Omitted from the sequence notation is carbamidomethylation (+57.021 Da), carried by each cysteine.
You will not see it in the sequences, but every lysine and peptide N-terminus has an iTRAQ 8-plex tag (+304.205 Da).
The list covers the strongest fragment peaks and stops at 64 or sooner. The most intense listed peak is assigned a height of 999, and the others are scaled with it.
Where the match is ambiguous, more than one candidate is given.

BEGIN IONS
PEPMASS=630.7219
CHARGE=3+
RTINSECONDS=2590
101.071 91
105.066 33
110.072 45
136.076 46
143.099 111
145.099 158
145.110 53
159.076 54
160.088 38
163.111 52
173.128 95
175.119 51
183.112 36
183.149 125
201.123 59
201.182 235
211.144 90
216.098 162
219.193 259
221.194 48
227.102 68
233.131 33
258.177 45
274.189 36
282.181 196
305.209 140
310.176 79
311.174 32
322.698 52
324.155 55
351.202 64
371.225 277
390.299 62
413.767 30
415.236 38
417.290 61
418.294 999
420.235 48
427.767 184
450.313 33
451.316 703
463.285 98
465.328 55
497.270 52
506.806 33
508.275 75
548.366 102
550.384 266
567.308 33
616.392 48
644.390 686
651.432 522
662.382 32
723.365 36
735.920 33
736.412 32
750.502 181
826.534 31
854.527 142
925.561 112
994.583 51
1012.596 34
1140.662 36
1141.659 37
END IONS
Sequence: LPEPLASQVTVK [99%]
Formula: C72[13C]14H148N20[15N]2O24 | Bond coverage: 9 of 11 | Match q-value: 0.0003 | Protein: Putative flavonol reductase/cinnamoyl-CoA reductase (C7M84_023409, A0A3R7MQQ2) | Location: 48-59 | Order not fixed by the main ion series: P2-E3, P4-L5
Fragment annotation: 451.316 (y1+), 550.384 (y2+), 651.432 (y3+), 750.502 (y4+), 418.294 (b1+), 644.390 (b3+), 854.527 (b5+), 925.561 (b6+), 1012.596 (b7+), 1140.662 (b8+), 994.583 (b7-H2O+), 390.299 (a1+), 616.392 (a3+), 826.534 (a5+), 159.076 (int AS), 173.128 (int VT-CO), 183.112 (int VT-H2O), 183.149 (int PL-CO), 201.123 (int VT), 211.144 (int PL), 216.098 (int SQ), 227.102 (int PE), 282.181 (int PLA), 324.155 (int PEP), 497.270 (int PLASQ), 508.275 (int PEPLA), 101.071 (imm. Q), 305.209 (intact tag), 1141.659 (b8+ isotope)

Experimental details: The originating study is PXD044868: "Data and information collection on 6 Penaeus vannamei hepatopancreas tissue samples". Sample from Penaeus vannamei. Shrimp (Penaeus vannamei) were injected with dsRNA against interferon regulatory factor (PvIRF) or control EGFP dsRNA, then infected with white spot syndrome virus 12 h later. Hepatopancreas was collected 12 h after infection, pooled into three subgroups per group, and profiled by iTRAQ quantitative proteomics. Sample details: material: hepatopancreas; treatment: white spot syndrome virus infection; time: 12 h post infection. The proteins were cleaved with trypsin. Acquisition instrument: Q Exactive HF.